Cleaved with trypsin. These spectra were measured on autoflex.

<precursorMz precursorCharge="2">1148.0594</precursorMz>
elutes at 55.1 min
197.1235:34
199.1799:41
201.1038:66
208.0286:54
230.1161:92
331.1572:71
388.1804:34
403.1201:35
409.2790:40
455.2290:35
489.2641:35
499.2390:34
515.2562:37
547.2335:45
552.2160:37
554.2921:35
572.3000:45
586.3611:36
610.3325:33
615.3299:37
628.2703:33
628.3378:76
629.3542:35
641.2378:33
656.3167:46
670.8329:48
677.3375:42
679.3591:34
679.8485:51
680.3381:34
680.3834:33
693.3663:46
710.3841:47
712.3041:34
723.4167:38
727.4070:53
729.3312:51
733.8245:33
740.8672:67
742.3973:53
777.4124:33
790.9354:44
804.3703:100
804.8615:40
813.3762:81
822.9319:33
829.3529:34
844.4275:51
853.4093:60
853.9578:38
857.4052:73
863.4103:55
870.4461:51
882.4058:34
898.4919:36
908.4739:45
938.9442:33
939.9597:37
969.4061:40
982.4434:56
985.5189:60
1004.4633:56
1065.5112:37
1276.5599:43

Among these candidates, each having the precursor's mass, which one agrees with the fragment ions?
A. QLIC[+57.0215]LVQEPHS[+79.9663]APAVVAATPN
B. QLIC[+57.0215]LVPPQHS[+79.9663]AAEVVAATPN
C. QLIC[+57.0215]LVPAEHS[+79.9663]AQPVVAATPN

(A)
Matched ions (b and y): 8 for A, 6 for B and 6 for C.

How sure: 0.99
Peak assignments: 230.1161 -> y2, 331.1572 -> y3, 572.3000 -> y6, 742.3973 -> y8, 656.3167 -> y13++, 515.2562 -> b4, 628.3378 -> b5, 727.4070 -> b6, 455.2290 -> y5-H2O, 554.2921 -> y6-H2O, 712.3041 -> y14-NH3++, 882.4058 -> y17-NH3++, 610.3325 -> b5-H2O, 710.3841 -> b6-NH3, 679.8485 -> b12-H3PO4++, 804.3703 -> b14-NH3++, 853.4093 -> b15-H2O++, 938.9442 -> b17-NH3++, 641.2378 -> int PHS[+79.9663]APA